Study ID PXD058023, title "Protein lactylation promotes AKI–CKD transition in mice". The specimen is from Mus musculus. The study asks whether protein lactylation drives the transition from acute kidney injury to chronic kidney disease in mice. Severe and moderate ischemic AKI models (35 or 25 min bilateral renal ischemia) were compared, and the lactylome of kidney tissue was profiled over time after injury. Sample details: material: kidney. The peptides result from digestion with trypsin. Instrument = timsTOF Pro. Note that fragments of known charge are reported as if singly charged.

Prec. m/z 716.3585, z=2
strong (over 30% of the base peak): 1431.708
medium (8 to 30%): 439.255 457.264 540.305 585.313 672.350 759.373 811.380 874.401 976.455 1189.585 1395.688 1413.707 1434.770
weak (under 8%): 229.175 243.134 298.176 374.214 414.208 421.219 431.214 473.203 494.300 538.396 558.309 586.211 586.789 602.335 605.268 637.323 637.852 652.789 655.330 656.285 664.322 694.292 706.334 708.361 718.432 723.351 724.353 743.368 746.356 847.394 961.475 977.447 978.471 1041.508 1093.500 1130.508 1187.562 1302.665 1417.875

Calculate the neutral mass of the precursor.
1430.702 Da, from (m/z − 1.00728) × 2.

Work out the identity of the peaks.
y3 = 374.214, y5 = 585.313, y6 = 672.350, y7 = 759.373, y8 = 874.401, y10 = 1189.585, y11 = 1302.665, b2 = 243.134, b3 = 457.264, b4 = 558.309, b7 = 847.394, y10-NH3^2+ = 586.789, b3-H2O = 439.255, b4-H2O = 540.305, b5-H2O = 655.330, prec = 1431.708, K(hib)TD internal = 431.214

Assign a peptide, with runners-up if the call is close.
{"ELK(hib)TDSSPNQAR": "90%"}

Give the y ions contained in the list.
y3, y5, y6, y7, y8, y10 and y11.

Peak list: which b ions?
b2, b3, b4 and b7.